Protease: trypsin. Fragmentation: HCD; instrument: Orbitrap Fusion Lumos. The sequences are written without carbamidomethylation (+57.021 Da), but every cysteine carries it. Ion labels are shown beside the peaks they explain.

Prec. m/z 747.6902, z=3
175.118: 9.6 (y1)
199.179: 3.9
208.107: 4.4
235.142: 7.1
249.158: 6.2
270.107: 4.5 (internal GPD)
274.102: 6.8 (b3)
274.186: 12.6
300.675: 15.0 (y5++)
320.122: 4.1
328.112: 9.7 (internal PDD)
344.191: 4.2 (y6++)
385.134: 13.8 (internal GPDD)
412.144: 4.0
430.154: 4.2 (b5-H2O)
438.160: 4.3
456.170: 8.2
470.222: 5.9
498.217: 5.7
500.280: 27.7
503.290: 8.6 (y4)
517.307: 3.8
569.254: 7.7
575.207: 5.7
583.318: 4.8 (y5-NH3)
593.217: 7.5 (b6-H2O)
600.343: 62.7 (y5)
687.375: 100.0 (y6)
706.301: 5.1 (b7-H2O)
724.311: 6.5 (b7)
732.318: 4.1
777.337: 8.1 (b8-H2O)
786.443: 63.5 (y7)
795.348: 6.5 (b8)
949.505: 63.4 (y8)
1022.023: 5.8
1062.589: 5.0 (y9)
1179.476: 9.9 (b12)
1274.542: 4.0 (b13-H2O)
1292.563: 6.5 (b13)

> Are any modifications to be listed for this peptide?
No modifications to list.

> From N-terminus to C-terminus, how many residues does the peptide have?
It contains 21 residues.

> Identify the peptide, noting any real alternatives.
SADSSYLAGPDDIYVSPSQIR
Posterior probability: 99%
Close rivals: none close